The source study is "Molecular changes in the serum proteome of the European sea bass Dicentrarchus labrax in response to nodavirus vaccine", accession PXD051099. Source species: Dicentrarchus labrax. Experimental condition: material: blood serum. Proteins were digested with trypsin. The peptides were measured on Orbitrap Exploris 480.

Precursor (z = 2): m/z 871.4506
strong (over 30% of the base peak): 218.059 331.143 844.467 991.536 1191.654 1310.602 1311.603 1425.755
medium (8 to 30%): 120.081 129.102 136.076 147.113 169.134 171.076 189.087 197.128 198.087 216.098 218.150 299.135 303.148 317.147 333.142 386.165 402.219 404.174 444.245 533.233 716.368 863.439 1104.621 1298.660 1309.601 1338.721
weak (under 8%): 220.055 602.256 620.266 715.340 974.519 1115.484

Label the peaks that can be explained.
ion	m/z
immonium F	120.081
y1-H2O	129.102
y1	147.113
b2-H2O	171.076
b2	189.087
internal QS-H2O	198.087
internal QS	216.098
y2	218.150
b3-H2O	299.135
b3	317.147
b4-H2O	386.165
b4	404.174
y4	444.245
b5-H2O	533.233
b6-H2O	620.266
y7	844.467
y8-NH3	974.519
y8	991.536
y9	1104.621
y10	1191.654
b11	1298.660
y11	1338.721
y12	1425.755

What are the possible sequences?
STQSFSIFPFRPEAK
Certainty: 0.99

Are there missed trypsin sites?
None.

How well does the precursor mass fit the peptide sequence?
Calc. m/z 871.4490, error +1.8 ppm.

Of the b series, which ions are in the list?
b2, b3, b4 and b11.

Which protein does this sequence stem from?
Vitellogenin domain-containing protein (apobb.1, A0A8C4GX89), residues 1452 to 1466 (not unique: other genes encoding it, 1).